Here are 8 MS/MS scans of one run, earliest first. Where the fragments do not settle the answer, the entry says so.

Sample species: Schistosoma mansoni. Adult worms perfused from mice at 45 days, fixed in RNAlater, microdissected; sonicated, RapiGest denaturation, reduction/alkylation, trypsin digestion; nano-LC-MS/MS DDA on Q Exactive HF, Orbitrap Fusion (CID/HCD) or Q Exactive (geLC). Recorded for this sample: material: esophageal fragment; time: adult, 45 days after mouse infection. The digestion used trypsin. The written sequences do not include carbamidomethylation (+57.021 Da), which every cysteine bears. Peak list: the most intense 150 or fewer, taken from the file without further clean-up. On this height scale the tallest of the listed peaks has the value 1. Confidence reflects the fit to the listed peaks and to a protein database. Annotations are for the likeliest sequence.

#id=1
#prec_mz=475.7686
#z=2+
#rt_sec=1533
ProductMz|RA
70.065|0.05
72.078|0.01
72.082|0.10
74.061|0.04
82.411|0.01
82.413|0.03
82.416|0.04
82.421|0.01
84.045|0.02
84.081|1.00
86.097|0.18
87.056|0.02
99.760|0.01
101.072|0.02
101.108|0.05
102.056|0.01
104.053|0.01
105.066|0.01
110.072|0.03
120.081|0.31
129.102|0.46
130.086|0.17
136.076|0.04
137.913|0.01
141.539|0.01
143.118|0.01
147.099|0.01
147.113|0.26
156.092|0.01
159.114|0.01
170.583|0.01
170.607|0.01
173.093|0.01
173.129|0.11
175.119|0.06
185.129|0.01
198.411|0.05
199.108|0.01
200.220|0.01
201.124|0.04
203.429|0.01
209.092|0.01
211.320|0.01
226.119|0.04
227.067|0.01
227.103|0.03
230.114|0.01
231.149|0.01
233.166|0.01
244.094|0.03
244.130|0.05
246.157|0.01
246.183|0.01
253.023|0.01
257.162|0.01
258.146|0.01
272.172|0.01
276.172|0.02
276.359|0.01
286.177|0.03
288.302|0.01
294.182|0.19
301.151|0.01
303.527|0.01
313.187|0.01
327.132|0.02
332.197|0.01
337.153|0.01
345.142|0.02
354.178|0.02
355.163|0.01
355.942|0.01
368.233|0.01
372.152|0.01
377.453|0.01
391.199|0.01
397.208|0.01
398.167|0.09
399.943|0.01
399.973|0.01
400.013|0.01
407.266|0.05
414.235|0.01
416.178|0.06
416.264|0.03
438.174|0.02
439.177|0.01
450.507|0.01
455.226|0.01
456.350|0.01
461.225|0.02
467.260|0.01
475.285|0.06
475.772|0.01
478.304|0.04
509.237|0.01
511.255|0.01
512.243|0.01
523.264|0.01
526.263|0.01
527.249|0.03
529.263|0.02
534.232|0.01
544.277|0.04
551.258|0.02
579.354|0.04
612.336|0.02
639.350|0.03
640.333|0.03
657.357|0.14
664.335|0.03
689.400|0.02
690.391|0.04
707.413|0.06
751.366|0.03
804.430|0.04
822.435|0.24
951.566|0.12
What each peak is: y1 +K 147.113 | y2 +F 294.182 | y3 +L 407.266 | y4 +A 478.304 | y5 +T 579.354 | y6 +Q 707.413 | y7 +D 822.435 | b2 +KD 244.130 | b5 +QTA 544.277 | b6 +L 657.357 | b7 +F 804.430 | y1-H2O 129.102 | y1-NH3 130.086 | y2-H2O 276.172 | y6-H2O 689.400 | y6-NH3 690.391 | b2-H2O 226.119 | b2-NH3 227.103 | b3-H2O 354.178 | b3-NH3 355.163 | b4-H2O 455.226 | b5-H2O 526.263 | b5-NH3 527.249 | b6-H2O 639.350 | b6-NH3 640.333 | a1 101.108 | precursor-NH3++ 467.260 | precursor++ 475.772 | int TA 173.093 | int AL 185.129 | int QT 230.114 | int DQ 244.094 | int TAL 286.177 | int QTA 301.151 | int DQT-H2O 327.132 | int ALF 332.197 | int DQT 345.142 | int QTAL 414.235 | int DQTA 416.178 | T immonium 74.061 | Q-NH3 immonium 84.045 | K-NH3 immonium 84.081 | L/I immonium 86.097 | Q immonium 101.072 | F immonium 120.081
Sequence: KDQTALFK, very high
Bonds covered: 7 of 7

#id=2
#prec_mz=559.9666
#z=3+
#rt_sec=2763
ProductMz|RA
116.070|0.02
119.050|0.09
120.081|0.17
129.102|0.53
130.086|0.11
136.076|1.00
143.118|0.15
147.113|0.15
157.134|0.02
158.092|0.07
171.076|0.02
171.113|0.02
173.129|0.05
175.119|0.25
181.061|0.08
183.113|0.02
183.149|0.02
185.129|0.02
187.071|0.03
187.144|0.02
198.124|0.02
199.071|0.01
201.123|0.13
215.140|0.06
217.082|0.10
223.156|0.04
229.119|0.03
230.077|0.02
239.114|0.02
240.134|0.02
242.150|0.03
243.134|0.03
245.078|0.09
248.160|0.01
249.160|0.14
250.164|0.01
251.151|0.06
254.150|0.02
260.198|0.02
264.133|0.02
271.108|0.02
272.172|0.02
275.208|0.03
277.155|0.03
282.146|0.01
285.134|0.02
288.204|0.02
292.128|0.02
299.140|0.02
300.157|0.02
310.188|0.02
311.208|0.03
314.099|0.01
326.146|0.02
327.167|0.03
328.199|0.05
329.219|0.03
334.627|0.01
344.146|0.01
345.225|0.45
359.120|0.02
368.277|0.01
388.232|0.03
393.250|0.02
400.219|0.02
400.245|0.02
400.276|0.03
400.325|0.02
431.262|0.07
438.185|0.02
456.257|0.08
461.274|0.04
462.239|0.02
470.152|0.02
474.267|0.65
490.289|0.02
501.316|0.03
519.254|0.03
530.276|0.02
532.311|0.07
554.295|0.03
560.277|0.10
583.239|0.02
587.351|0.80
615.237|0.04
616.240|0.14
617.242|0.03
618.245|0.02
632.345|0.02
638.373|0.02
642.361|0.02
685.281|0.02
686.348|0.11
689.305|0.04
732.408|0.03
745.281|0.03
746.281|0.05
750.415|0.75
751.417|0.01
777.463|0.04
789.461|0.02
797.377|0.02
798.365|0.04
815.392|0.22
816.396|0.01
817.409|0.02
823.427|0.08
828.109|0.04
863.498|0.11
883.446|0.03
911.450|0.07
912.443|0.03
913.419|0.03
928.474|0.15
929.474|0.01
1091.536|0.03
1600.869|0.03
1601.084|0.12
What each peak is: y1 +R 175.119 | y2 +I 288.204 | y3 +G 345.225 | y4 +E 474.267 | y5 +L 587.351 | y6 +Y 750.415 | y7 +L 863.498 | b3 +SKI 329.219 | b6 +QND 686.348 | b7 +E 815.392 | b8 +L 928.474 | b9 +Y 1091.536 | y1-NH3 158.092 | y3-NH3 328.199 | y4-H2O 456.257 | y6-H2O 732.408 | b2-H2O 198.124 | b3-H2O 311.208 | b7-H2O 797.377 | b7-NH3 798.365 | b8-NH3 911.450 | int GI-CO 143.118 | int GI 171.113 | int EG 187.071 | int EL-CO 215.140 | int DE-CO 217.082 | int ND 230.077 | int IQ 242.150 | int EL 243.134 | int DE 245.078 | int LY-CO 249.160 | int LY 277.155 | int LEG-H2O 282.146 | int LEG 300.157 | int NDE 359.120 | Y immonium 136.076 | int LY-CO 13C 250.164 | y6 13C 751.417 | b7 13C 816.396 | b8 13C 929.474
Sequence: SKIQNDELYLEGIR, high
Bonds covered: 9 of 13

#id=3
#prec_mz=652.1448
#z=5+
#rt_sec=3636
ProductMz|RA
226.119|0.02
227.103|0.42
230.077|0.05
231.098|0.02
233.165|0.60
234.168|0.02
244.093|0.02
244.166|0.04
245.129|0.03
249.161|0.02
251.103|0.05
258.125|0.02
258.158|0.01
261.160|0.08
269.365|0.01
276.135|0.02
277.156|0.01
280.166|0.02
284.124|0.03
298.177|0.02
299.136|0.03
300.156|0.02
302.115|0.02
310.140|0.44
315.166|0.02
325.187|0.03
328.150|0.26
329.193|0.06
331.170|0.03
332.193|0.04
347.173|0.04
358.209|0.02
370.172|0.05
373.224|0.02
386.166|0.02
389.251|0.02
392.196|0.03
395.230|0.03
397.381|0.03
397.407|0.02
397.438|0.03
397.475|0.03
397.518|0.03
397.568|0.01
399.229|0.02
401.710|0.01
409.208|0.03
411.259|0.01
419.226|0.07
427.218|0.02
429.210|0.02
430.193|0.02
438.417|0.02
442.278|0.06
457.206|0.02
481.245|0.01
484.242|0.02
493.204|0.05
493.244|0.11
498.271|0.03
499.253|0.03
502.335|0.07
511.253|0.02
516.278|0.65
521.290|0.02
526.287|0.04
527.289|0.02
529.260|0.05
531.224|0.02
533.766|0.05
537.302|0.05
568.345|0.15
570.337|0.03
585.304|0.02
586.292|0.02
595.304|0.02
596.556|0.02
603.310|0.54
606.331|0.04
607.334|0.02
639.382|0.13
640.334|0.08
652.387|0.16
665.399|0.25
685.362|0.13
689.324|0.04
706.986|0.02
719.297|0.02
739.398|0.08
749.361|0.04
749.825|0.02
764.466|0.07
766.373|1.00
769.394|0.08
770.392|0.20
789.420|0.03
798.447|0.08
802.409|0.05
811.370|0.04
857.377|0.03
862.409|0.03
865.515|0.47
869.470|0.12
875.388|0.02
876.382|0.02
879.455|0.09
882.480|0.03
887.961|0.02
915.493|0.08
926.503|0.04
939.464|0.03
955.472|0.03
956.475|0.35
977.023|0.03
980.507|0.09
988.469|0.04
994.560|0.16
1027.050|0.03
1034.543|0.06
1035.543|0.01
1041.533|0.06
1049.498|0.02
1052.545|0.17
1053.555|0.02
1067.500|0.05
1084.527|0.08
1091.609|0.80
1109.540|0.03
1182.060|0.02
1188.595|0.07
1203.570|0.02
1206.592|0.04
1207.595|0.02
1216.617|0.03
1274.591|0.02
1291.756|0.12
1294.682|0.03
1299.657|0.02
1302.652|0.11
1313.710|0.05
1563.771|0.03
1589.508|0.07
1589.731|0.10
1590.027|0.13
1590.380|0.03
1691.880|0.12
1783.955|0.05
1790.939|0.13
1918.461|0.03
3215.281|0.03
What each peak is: y3 +NAK 332.193 | y4 +S 419.226 | y5 +P 516.278 | y6 +S 603.310 | y7 +Y 766.373 | y8 +I 879.455 | y9 +T 980.507 | y10 +E 1109.540 | y11 +P 1206.592 | b2 +FI 261.160 | b3 +P 358.209 | b14+++ 537.302 | y3-NH3 315.166 | y5-H2O 498.271 | y5-NH3 499.253 | y6-H2O 585.304 | y11-H2O 1188.595 | a2 233.165 | int PIS-H2O 280.166 | int PIS 298.177 | int PSN 299.136 | int PET-H2O 310.140 | int PET 328.150 | int PSNA 370.172 | int PFK 373.224 | int SPSN 386.166 | int IPIS 411.259 | int VPET 427.218 | int SIDN 430.193 | int PISID 526.287 | int PISIDN 640.334 | a2 13C 234.168 | int PISID 13C 527.289 | y11 13C 1207.595
Sequence: FIPFKGHEDKIPISIDNVPETIYSPSNAK, high
Bonds covered: 12 of 28
Likely also present: AFQWYLTNMK/2 at m/z 651.32, with b3 347.173 | y3 392.196 | y4 493.244 | y5 606.331 | y6 769.394 | y7 955.472

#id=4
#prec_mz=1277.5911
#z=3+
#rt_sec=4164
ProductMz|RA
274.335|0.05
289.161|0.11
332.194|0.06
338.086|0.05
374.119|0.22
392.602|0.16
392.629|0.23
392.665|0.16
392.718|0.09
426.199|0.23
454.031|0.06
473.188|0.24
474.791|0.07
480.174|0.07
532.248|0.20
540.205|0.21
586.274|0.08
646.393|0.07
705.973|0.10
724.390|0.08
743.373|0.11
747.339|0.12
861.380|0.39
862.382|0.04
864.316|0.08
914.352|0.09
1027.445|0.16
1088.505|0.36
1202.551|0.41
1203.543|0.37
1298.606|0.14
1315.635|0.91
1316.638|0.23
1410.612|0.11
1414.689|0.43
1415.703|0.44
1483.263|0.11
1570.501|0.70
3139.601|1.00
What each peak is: y2 +NR 289.161 | y4 +NE 532.248 | y6 +SQ 747.339 | y7 +N 861.380 | y9 +NL 1088.505 | y10 +N 1202.551 | y11 +L 1315.635 | y12 +V 1414.689 | b5 540.205 | b9 1027.445 | y11-NH3 1298.606 | int YSND 480.174 | y7 13C 862.382 | y11 13C 1316.638 | y12 13C 1415.703
Sequence: HSADEPYNLSFFNYSNDTSNIVLNNLNSQNENR, high
Bonds covered: 10 of 32

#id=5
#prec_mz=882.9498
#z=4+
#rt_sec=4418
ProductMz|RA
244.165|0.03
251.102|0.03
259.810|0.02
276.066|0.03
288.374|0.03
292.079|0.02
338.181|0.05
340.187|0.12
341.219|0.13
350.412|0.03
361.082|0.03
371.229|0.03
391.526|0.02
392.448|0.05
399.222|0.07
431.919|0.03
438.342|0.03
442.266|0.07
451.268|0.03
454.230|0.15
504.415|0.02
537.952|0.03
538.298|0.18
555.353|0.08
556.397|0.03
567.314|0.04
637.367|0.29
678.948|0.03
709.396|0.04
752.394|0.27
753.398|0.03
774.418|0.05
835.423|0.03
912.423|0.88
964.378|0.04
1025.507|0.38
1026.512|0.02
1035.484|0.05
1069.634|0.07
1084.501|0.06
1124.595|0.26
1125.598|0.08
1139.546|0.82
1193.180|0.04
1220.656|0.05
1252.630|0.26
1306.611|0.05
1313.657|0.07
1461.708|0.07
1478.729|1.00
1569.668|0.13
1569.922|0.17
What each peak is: y2 +YR 338.181 | y3 +L 451.268 | y4 +S 538.298 | y5 +V 637.367 | y6 +D 752.394 | y7 +C 912.423 | y8 +L 1025.507 | y9 +N 1139.546 | y10 +I 1252.630 | y12 +PE 1478.729 | b4 442.266 | b5 +I 555.353 | b10 1069.634 | b14++ 774.418 | b22+++ 835.423 | y12-NH3 1461.708 | int SY 251.102 | int CD 276.066 | int MC 292.079 | int PEI 340.187 | int INL 341.219 | int KEL 371.229 | int PEIN 454.230 | int PEINL 567.314 | y6 13C 753.398 | y8 13C 1026.512
Sequence: AKELITGISRPSYMIMCVPEINLCDVSLYR, high
Bonds covered: 14 of 29

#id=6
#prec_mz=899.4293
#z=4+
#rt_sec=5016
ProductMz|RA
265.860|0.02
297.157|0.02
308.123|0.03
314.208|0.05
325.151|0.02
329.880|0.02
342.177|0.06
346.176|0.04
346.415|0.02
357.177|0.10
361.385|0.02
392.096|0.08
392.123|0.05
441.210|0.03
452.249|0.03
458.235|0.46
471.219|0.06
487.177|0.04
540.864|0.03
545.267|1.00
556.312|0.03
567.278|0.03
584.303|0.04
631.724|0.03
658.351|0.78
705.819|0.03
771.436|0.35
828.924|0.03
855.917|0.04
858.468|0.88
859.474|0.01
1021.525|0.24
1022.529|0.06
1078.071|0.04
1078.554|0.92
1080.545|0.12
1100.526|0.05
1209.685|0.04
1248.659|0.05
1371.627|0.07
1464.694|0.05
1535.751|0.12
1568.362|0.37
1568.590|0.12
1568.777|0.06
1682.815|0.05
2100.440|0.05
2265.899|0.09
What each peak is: y4 458.235 | y5 +S 545.267 | y6 +I 658.351 | y7 +L 771.436 | y8 +S 858.468 | y9 +Y 1021.525 | y10 +G 1078.554 | y12 +GL 1248.659 | b3 +NLN 342.177 | b4 +E 471.219 | b5 +L 584.303 | b14 1535.751 | b15 +F 1682.815 | y4-NH3 441.210 | b3-NH3 325.151 | b5-NH3 567.278 | a5 556.312 | int GYS 308.123 | int SLI 314.208 | int LNE 357.177 | y8 13C 859.474 | y9 13C 1022.529
Sequence: NLNELGMELLHEAAFGTSDSGCGLGYSLISPADR, high
Bonds covered: 13 of 33

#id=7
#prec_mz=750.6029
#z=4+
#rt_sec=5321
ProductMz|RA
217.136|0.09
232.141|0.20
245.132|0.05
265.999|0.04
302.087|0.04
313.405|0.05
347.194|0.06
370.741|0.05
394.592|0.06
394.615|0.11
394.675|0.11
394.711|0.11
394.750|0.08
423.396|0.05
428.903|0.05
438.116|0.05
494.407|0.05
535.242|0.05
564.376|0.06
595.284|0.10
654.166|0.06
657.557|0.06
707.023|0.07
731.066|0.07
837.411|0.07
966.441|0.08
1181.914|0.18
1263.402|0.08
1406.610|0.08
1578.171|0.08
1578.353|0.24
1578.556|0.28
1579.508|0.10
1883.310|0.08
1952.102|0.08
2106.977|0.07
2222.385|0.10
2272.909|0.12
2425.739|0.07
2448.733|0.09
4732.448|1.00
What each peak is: y2 +GR 232.141 | y5 +TFD 595.284 | y7 +EL 837.411 | b2 +MI 245.132 | a2 217.136
Sequence: MIIGDEELDQSFELGQEVEELTFDGR, low

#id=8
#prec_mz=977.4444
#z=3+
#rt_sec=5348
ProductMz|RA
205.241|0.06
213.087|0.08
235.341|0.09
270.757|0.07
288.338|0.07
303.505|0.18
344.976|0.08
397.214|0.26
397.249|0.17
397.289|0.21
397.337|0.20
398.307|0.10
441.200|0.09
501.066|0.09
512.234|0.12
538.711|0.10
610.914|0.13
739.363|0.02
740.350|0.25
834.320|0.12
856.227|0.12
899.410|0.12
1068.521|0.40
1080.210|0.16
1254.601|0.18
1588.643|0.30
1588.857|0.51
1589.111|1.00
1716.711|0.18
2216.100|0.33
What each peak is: y3 +YSK 397.214 | y4 +D 512.234 | y6 +QV 739.363 | b8 899.410 | b4-NH3++ 213.087 | b15-NH3 1716.711
Sequence: [Gln->pyro-Glu]-QDKSALSWDHHEQTSHHPSQVDYSK, low